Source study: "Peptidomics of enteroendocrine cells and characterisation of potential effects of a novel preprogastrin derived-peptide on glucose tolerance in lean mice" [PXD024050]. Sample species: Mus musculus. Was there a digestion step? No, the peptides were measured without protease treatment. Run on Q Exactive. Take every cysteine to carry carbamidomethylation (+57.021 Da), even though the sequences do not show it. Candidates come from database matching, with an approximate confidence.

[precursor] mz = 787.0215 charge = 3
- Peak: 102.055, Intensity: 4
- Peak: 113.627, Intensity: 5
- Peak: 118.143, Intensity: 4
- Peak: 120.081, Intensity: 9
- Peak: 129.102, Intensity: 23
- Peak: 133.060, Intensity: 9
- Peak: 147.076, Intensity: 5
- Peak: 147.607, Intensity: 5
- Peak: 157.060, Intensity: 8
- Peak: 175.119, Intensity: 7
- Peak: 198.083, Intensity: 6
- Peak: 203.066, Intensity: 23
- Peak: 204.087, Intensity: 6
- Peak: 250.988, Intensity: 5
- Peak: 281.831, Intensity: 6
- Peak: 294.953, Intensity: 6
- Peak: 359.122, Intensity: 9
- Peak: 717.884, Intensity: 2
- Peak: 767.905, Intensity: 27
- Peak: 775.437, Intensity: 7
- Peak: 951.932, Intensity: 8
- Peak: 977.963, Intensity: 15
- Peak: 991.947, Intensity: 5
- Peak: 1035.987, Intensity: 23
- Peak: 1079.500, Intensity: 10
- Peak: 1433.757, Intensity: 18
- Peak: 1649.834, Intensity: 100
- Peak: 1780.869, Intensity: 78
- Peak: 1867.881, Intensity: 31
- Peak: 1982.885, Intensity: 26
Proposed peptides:
- SDSSDSMDTGAGSIREAGGAFGKR, 0.90
Calculated monoisotopic mass: 2358.0506 Da
Mass error: -3.4 ppm
Matched intensity: 56%
Cleavages seen: 6 of 23
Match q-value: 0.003
Observed mass: 2358.043 Da
Order taken from the database: S1-D2, S3-S6, G10-K23
Peak annotations: 1649.83 = y_17, 1780.87 = y_18, 767.91 = y_16^2, 203.07 = b_2, 1433.76 = y_15, 120.08 = imm(F), 359.12 = b_4-18, 175.12 = y_1, 102.06 = imm(E)